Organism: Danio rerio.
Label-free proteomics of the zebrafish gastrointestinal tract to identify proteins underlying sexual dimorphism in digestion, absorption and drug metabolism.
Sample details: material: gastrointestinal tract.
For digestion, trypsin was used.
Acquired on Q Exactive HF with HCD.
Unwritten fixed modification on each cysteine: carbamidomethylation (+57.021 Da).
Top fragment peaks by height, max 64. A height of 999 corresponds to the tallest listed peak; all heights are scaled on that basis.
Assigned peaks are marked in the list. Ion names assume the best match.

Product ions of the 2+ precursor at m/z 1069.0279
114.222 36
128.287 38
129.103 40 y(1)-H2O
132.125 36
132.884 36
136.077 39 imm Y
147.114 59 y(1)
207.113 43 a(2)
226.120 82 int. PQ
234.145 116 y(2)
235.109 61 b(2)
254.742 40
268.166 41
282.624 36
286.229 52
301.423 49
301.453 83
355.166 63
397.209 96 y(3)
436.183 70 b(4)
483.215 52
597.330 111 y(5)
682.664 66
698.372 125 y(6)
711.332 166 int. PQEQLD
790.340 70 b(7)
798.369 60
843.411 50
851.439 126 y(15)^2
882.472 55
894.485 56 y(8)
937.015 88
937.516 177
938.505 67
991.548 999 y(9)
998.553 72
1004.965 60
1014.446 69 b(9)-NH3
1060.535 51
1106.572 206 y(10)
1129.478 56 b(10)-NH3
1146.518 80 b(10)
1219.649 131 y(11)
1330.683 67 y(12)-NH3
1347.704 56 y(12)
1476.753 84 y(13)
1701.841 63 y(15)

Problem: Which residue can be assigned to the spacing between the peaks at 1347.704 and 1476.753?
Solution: The gap comes to 129.049. The residue that fits is glutamate (E), residue mass 129.043.

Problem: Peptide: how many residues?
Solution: Peptide length = 19 residues.

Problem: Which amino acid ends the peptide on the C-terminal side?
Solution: Lysine, i.e. K.

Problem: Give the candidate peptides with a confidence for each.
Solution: AYNSPQEQLDPPVTSIYSK
Reliability: high
Alternatives: none

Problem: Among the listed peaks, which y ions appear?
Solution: y1, y2, y3, y5, y6, y8, y9, y10, y11, y12, y13 and y15.

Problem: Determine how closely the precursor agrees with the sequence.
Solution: theoretical_mz=1069.0260; error=+1.7 ppm.

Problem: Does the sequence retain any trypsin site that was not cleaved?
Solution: None.

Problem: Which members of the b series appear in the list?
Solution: b2, b4, b7 and b10.